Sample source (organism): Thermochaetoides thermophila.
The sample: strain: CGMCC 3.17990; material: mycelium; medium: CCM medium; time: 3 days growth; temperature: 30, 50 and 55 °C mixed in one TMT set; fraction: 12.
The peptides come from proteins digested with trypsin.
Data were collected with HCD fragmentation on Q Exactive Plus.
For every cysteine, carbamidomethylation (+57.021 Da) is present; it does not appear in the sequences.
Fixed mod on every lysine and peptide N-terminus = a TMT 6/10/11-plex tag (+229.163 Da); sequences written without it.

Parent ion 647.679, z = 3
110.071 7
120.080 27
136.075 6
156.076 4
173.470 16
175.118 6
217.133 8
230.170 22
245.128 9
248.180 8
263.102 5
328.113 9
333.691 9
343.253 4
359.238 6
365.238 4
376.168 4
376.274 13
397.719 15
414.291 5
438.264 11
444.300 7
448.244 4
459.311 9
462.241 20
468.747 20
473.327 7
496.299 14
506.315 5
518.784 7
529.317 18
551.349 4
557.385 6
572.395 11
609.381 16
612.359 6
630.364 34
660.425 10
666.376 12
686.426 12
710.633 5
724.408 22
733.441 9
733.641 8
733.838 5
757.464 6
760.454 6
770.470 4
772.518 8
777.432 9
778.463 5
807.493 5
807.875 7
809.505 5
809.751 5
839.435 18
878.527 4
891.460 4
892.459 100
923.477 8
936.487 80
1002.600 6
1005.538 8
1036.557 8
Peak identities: y1 175.118, y3 359.238, y4 496.299, y5 609.381, y6 724.408, y7 839.435, y8 936.487, y8++ 468.747, b1 343.253, b2 414.291, b3 529.317, b4 630.364, b5 777.432, b6 892.459, b7 1005.538, b4-H2O 612.359, int FD 263.102, int PDD 328.113, imm H 110.071, imm F 120.080, cleaved tag 230.170
Suggested sequence: LAN(deam)TFDIPDDIHALR
Chance of being right: 0.99
Modifications: deamidation on N3; Formula: C84[13C]4H138N21[15N]O27; Calculated mass: 1940.0206 Da; Bond coverage: 13 of 14; Protein: trimethyllysine dioxygenase (CTHT_0067480, G0SGT3); Organism: Chaetomium thermophilum